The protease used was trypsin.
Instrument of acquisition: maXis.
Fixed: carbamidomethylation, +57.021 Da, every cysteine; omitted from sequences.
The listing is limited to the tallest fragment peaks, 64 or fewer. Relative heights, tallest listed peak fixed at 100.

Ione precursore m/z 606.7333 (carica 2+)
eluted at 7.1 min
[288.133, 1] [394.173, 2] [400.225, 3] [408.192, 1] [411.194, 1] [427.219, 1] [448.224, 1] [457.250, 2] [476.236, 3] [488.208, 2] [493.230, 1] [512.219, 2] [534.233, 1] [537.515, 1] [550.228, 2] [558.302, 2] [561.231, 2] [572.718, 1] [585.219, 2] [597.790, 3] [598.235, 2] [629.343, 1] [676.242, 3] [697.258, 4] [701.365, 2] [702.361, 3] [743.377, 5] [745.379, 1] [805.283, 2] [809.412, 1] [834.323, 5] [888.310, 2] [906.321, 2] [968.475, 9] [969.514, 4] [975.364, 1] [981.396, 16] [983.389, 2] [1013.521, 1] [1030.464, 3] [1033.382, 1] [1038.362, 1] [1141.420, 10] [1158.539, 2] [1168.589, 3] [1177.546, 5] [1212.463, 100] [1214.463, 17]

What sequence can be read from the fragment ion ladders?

The neutral mass calculated from the precursor m/z 606.7333 and charge 2+ is 1211.452 Da.

y ladder, read from the C-terminal end, beginning with water plus a proton (19.018):
y 408.192: +389.174 = a gap that this step does not resolve
y 697.258: +289.066 = a gap that could be C(+57.02) + E
y 834.323: +137.065 = H
y 981.396: +147.073 = F
y 1141.420: +160.024 = C(+57.02)
Difference between MH+ and the last y ion: 71.04 = A

In the b series, reading runs from the N-terminus and begins at a proton (1.007):
b 676.242: +675.235 = a gap that this step does not resolve
b 805.283: +129.041 = E
b 906.321: +101.038 = T
Mass difference, last b ion to MH+ minus H2O: 288.13 = a gap that could be C(+57.02) + K

From b 676.242, y 697.258 and the neutral mass: 160.03 = C(+57.02)

Sequence with mass gaps: ACFHCET{288.13}.

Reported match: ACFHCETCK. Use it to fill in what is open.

Gap 288.13 -> C(+57.02)K (288.126)
Its calculated mass is 1211.452 Da, and the precursor gives 1211.452.

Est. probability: 99%
Peak identities: {"408.192": "y3", "676.242": "b5", "697.258": "y5", "805.283": "b6", "834.323": "y6", "888.310": "b7-H2O", "906.321": "b7", "981.396": "y7", "1141.420": "y8", "1212.463": "precursor"}